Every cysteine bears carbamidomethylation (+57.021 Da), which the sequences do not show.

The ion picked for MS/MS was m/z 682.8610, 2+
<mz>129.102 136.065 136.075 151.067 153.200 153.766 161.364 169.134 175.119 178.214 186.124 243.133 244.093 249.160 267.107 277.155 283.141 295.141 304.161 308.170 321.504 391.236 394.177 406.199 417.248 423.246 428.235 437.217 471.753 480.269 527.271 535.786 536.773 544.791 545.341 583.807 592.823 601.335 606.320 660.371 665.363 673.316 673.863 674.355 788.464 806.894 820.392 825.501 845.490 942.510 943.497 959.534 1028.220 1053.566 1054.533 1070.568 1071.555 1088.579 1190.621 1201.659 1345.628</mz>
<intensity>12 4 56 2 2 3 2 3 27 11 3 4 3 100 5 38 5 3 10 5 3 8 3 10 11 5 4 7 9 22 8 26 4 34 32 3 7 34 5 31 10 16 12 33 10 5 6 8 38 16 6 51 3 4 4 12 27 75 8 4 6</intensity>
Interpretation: YLENGKDKLER
Match probability: 99%
Monoisotopic mass: 1363.7096 Da
Error: -1.6 ppm
Matched intensity: 82%
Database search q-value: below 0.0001
Protein match: HLA class I histocompatibility antigen, B alpha chain (HLA-B, P01889)
Protein positions: 195-205
Observed mass: 1363.707 Da
Assignments: imm. Y = 136.075, y1 = 175.119, GK internal = 186.124, LE internal = 243.133, EN internal = 244.093, a2 = 249.160, b2 = 277.155, y2 = 304.161, b3 = 406.199, y3 = 417.248, y7++ = 423.246, y8-NH3++ = 471.753, y8++ = 480.269, y9-H2O++ = 535.786, y9++ = 544.791, y4 = 545.341, y10-NH3++ = 592.823, y10++ = 601.335, y5 = 660.371, parent-H2O++ = 673.863, parent-NH3++ = 674.355, y6 = 788.464, b7 = 820.392, y7 = 845.490, y8-NH3 = 942.510, y8 = 959.534, y9-H2O = 1070.568, y9-NH3 = 1071.555, y9 = 1088.579, b10 = 1190.621, y10 = 1201.659

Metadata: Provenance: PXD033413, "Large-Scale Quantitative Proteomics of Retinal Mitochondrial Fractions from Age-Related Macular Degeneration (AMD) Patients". The sample material stems from Homo sapiens. The digest was prepared with trypsin. Instrument for these spectra: Orbitrap Fusion Lumos.